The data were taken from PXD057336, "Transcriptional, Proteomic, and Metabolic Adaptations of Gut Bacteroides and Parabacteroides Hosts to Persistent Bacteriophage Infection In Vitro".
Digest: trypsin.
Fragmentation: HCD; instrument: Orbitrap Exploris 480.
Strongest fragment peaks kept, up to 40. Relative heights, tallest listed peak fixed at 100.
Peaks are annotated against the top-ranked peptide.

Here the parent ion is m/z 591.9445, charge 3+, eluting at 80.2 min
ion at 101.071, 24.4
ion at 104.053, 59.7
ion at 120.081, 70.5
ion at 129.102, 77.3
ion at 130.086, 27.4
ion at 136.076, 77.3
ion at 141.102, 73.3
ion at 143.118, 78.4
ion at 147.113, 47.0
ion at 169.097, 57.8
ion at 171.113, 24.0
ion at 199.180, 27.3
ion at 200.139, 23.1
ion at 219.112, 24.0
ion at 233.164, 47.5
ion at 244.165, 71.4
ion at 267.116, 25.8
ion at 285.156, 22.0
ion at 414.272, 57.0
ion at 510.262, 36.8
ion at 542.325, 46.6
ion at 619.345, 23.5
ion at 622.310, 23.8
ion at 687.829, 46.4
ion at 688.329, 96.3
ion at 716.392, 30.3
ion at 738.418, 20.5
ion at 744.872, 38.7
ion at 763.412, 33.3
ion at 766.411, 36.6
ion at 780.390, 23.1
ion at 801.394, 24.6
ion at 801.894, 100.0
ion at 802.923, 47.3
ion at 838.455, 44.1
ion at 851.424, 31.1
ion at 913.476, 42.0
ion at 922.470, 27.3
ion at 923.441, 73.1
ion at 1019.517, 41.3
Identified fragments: 147.113 (y1), 780.390 (y7), 851.424 (y8), 922.470 (y9), 1019.517 (y10), 510.262 (y10 2+), 129.102 (y1-H2O), 130.086 (y1-NH3), 200.139 (y2-H2O), 267.116 (a2), 104.053 (immonium M), 120.081 (immonium F), 136.076 (immonium Y)
Assignment: YMTDIMPAANETFAAK 0.90
Formula: C78H120N18O25S2
Mass error: +0.2 ppm
Explained intensity: 32%
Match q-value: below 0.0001
Stretches of unproven order: Y1-M6, N10-A15